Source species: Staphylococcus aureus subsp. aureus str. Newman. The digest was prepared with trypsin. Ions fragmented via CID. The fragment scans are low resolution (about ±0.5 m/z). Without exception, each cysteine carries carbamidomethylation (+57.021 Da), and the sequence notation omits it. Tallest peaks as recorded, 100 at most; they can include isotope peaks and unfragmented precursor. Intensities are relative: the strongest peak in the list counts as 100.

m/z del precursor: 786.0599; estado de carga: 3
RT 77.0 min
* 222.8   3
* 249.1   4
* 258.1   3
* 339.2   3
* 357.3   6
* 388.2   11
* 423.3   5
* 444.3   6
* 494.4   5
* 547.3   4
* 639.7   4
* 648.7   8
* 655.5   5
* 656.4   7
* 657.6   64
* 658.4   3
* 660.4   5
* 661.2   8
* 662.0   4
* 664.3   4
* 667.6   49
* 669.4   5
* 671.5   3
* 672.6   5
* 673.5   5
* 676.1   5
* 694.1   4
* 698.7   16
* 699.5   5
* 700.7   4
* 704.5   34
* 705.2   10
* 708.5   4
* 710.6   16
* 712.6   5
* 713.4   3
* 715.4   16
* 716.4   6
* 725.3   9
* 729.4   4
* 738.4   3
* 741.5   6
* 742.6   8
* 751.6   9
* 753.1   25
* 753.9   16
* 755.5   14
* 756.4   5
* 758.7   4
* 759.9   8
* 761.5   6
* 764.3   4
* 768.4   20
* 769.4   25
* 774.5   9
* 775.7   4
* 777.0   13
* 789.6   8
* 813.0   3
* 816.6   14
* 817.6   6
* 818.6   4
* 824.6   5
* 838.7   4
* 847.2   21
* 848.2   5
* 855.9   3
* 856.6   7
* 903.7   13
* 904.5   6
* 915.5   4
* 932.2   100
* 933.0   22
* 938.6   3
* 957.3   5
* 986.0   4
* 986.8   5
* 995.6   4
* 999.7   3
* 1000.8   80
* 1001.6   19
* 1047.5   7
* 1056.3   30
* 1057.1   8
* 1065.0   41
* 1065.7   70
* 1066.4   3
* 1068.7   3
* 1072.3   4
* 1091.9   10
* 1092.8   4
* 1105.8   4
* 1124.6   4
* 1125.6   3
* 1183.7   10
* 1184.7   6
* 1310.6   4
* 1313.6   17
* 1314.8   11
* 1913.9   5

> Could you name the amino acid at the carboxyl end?
Residue: arginine (R).

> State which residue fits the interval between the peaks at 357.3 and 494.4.
Observed difference: 137.1. Matching residue: histidine (H). Residue mass: 137.1.

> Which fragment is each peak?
[(444.3, "y3 +LRR"), (222.8, "y3²⁺"), (660.4, "y10²⁺"), (725.3, "y11²⁺ +E"), (789.6, "y12²⁺ +E"), (847.2, "y13²⁺ +D"), (903.7, "y14²⁺ +L"), (932.2, "y15²⁺ +G"), (1000.8, "y16²⁺ +H"), (667.6, "y16³⁺"), (1065.0, "y17²⁺ +E"), (710.6, "y17³⁺"), (357.3, "b3 +VKE"), (494.4, "b4 +H"), (664.3, "b6 +GL"), (1091.9, "b18²⁺"), (655.5, "y5-NH3"), (704.5, "y17-H2O³⁺"), (339.2, "b3-H2O"), (753.1, "y18³⁺ or b13-NH3²⁺")]

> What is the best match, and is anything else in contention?
1. VKEHGLDEEAYSYYLDLRR (prob. 99%)

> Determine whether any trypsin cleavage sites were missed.
Missed after K2 and R18; count 2.